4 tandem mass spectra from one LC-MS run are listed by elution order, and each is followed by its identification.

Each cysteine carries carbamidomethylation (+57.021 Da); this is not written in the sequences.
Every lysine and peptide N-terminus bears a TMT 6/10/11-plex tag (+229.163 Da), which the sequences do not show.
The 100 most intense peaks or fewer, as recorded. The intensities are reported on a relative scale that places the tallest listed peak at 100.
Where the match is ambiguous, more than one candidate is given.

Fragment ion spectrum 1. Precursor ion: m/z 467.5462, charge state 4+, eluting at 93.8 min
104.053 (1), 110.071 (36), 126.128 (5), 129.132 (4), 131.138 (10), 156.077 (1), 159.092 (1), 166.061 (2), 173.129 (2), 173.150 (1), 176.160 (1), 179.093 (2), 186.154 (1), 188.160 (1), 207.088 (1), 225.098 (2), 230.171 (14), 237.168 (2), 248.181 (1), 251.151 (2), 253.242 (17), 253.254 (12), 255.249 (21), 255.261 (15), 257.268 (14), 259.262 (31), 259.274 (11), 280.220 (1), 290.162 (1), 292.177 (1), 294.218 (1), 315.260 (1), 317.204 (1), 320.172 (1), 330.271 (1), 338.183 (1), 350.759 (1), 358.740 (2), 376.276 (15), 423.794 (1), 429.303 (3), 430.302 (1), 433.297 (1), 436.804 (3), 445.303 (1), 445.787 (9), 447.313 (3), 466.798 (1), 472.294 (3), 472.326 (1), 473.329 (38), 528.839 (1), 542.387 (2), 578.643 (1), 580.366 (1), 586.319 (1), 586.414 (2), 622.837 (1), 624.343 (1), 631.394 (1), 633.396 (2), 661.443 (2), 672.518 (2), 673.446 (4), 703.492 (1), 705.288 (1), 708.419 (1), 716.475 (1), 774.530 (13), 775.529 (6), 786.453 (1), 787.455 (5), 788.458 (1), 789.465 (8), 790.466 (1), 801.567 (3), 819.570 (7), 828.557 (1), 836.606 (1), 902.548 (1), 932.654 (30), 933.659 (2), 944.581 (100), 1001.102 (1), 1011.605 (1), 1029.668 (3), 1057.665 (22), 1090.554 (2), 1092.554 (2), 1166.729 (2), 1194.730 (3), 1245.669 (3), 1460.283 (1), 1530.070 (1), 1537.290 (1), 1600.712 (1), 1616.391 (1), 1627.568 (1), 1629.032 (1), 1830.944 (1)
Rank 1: EKIDIHSLPK
Chance of being right: 0.99
Not ruled out: -
Intensity explained: 50%
Protein's organism: Mytilus galloprovincialis
Precursor neutral mass: 1866.156 Da
Order not shown by the fragments: E1-K2, I3-D4
Interpreted peaks: 944.581 (b4), 473.329 (y2), 110.071 (imm(H)), 1057.665 (b5), 376.276 (y1), 230.171 (tag ion), 131.138 (reporter ion), 126.128 (reporter ion), 673.446 (y4), 129.132 (reporter ion), 1194.730 (b6), 1029.668 (a5), 801.567 (a3), 1166.729 (a6), 251.151 (int IH), 358.740 (b2(2+)), 586.414 (y3), 225.098 (int HS), 237.168 (y2(2+)), 207.088 (int HS-H2O), 716.475 (b2), 320.172 (int IHS-H2O), 338.183 (int IHS)

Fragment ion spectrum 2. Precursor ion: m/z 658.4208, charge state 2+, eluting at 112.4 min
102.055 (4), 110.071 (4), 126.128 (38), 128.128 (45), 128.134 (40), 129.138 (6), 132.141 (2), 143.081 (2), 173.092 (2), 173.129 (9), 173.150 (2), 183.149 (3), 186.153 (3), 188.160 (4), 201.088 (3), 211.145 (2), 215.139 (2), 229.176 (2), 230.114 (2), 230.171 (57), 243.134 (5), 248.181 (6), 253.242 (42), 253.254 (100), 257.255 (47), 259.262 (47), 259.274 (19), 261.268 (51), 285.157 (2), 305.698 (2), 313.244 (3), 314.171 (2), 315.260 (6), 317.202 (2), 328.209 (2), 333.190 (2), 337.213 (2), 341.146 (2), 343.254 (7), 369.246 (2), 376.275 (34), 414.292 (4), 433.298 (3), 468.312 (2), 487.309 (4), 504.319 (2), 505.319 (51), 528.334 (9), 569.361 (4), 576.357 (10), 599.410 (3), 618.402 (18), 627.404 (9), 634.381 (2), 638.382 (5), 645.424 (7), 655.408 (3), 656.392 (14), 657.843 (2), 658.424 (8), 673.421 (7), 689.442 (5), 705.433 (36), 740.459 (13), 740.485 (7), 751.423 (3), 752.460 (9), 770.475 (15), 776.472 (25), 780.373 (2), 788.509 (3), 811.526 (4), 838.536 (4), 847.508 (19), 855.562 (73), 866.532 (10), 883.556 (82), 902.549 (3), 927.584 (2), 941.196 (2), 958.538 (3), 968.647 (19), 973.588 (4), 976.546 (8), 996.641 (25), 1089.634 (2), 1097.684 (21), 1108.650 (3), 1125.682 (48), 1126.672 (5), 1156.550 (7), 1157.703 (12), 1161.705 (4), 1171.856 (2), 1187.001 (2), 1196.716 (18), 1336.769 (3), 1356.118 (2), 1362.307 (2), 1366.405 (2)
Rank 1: LANVIAEK
Chance of being right: 0.90
Not ruled out: -
Intensity explained: 28%
Protein's organism: Mytilus galloprovincialis
Precursor neutral mass: 1314.827 Da
Order not shown by the fragments: none
Interpreted peaks: 230.171 (tag ion), 505.319 (y2), 128.128 (reporter ion), 128.134 (reporter ion), 126.128 (reporter ion), 376.275 (y1), 576.357 (y3), 627.404 (b4), 528.334 (b3), 658.424 (parent(2+)), 740.485 (b5), 343.254 (b1), 129.138 (reporter ion), 315.260 (a1), 689.442 (y4), 102.055 (imm(E)), 414.292 (b2), 811.526 (b6), 973.588 (y7), 487.309 (y2-H2O), 599.410 (a4), 788.509 (y5), 902.549 (y6)
Probable second peptide in the scan: RVTSPLIEAASIEK (3+), giving 618.402 (y3), 673.421 (b4), 705.433 (y4), 770.475 (b5), 776.472 (y5), 847.508 (y6), 883.556 (b6), 976.546 (y7), 996.641 (b7), 1089.634 (y8), 1125.682 (b8), 1196.716 (b9)

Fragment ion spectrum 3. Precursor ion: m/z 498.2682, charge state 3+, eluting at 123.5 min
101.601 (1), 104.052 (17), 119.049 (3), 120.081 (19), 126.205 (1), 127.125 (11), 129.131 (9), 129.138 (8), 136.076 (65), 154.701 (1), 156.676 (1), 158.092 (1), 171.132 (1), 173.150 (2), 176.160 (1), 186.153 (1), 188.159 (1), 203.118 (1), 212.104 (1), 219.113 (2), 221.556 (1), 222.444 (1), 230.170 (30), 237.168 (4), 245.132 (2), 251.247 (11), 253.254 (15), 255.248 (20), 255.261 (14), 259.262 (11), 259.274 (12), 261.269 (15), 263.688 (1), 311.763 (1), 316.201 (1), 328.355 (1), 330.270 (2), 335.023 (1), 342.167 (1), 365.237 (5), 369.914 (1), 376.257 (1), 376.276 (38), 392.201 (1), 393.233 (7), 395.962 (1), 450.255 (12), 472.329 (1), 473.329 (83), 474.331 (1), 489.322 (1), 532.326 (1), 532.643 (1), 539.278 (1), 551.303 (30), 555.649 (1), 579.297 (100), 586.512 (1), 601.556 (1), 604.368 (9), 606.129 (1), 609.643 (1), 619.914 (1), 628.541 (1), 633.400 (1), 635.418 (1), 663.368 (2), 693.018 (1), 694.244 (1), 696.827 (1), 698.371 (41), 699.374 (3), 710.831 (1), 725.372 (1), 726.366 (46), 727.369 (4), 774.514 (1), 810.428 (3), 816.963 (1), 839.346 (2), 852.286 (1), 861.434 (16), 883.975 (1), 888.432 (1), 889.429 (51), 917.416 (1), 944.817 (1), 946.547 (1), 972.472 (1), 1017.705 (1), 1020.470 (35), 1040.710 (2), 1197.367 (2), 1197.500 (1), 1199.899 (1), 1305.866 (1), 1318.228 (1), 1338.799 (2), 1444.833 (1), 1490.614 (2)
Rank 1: YGEFYMPK
Chance of being right: 0.99
Not ruled out: -
Intensity explained: 78%
Protein's organism: Mytilus galloprovincialis
Precursor neutral mass: 1491.783 Da
Order not shown by the fragments: none
Interpreted peaks: 579.297 (b3), 473.329 (y2), 136.076 (imm(Y)), 889.429 (b5), 726.366 (b4), 698.371 (a4), 376.276 (y1), 1020.470 (b6), 230.170 (tag ion), 551.303 (a3), 120.081 (imm(F)), 104.052 (imm(M)), 861.434 (a5), 450.255 (b2), 127.125 (reporter ion), 604.368 (y3), 129.131 (reporter ion), 129.138 (reporter ion), 393.233 (b1), 365.237 (a1), 237.168 (y2(2+)), 727.369 (b4 isotope), 699.374 (a4 isotope), 474.331 (y2 isotope)

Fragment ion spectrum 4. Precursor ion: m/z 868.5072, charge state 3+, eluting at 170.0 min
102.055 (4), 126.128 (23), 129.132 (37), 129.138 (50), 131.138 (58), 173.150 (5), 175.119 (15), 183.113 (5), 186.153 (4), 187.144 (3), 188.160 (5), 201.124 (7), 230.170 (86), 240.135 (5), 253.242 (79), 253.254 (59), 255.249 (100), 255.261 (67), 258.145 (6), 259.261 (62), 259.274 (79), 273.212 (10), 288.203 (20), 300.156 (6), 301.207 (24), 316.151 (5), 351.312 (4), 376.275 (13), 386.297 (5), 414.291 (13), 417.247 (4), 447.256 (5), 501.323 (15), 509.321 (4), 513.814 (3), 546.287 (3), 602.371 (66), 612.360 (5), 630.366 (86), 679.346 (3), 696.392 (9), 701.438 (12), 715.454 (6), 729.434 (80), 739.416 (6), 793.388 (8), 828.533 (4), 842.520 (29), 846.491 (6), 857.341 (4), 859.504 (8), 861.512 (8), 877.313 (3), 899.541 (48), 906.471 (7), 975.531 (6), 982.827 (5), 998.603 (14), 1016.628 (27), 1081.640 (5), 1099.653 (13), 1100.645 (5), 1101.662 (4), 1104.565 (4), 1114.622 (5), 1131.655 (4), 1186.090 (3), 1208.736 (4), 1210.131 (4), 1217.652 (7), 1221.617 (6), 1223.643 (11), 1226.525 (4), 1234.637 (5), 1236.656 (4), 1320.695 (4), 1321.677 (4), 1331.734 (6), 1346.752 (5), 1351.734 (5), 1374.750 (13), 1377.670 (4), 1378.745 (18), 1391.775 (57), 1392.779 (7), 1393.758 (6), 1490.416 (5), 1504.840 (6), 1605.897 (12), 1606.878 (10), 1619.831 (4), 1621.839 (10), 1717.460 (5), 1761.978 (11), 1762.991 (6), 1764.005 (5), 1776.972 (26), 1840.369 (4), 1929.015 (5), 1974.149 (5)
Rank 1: ALSEVIGVTLPYDKLEEIR
Chance of being right: 0.99
Not ruled out: -
Intensity explained: 55%
Protein's organism: Mytilus galloprovincialis
Precursor neutral mass: 2602.500 Da
Order not shown by the fragments: P11-Y12, K14-L15
Interpreted peaks: 230.170 (tag ion), 630.366 (b4), 729.434 (b5), 602.371 (a4), 131.138 (reporter ion), 1391.775 (y9), 129.138 (reporter ion), 899.541 (b7), 129.132 (reporter ion), 842.520 (b6), 1016.628 (y6), 301.207 (b1), 126.128 (reporter ion), 288.203 (y2), 501.323 (b3), 175.119 (y1), 998.603 (b8), 1374.750 (y9-NH3), 1099.653 (b9), 414.291 (b2), 1605.897 (y11), 701.438 (a5), 1761.978 (y13), 273.212 (a1), 696.392 (y9(2+)), 1392.779 (y9 isotope), 258.145 (int GVT), 1762.991 (y13 isotope), 975.531 (int PYDKLE), 1504.840 (y10), 846.491 (int PYDKL), 1974.149 (y15), 612.360 (b4-H2O), 240.135 (int GVT-H2O), 386.297 (a2), 1764.005 (y13 2nd isotope), 316.151 (int SEV), 1081.640 (b9-H2O), 1114.622 (y7-NH3), 102.055 (imm(E)), 417.247 (y3), 1131.655 (y7), 546.287 (y4)

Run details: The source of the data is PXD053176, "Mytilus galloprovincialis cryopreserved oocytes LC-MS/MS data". Taxon: Mytilus galloprovincialis. Proteins were subjected to digestion with trypsin. Data were collected on LTQ Orbitrap Elite.